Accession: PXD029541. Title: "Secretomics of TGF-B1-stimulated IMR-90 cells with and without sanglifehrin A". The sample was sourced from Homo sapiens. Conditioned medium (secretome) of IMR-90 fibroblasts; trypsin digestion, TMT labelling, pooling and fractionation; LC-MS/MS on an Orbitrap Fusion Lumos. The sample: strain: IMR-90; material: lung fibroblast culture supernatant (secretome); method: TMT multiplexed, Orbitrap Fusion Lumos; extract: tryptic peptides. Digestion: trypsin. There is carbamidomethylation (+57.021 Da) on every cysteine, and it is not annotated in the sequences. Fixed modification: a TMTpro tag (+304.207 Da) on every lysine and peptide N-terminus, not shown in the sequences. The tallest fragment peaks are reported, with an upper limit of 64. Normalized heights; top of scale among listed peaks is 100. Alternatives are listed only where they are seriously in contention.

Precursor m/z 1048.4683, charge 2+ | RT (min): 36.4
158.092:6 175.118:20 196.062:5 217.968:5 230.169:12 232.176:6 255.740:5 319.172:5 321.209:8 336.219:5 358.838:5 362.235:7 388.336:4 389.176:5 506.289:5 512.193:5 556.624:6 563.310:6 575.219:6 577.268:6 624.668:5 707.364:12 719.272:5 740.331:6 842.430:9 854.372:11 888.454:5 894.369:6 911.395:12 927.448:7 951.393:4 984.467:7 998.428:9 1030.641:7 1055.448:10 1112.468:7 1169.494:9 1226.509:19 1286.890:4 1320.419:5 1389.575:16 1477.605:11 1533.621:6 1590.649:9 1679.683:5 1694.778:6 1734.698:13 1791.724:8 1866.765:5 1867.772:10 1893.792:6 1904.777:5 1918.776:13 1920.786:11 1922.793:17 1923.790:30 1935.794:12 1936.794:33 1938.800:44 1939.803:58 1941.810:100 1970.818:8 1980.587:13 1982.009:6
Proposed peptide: GGSGGSYGGGGSGGGYGGGSGSR
Match confidence: 0.99
Calculated mass: 2094.9276 Da; Error: -2.6 ppm; Cleavages seen: 15 of 22; Protein: Keratin, type I cytoskeletal 9 (KRT9, P35527); Order not fixed by the main ion series: G2-S3, G5-S6, G17-S20, G21-S22
Fragment assignments: 158.092 = y1-NH3 | 175.118 = y1 | 319.172 = y3 | 362.235 = b1 | 389.176 = y4-NH3 | 506.289 = b3 | 563.310 = b4 | 577.268 = y7 | 707.364 = b6 | 740.331 = y8 | 854.372 = y10 | 894.369 = y11-NH3 | 911.395 = y11 | 927.448 = b8 | 984.467 = b9 | 998.428 = y12 | 1055.448 = y13 | 1112.468 = y14 | 1169.494 = y15 | 1226.509 = y16 | 1389.575 = y17 | 1533.621 = y19 | 1590.649 = y20 | 1734.698 = y22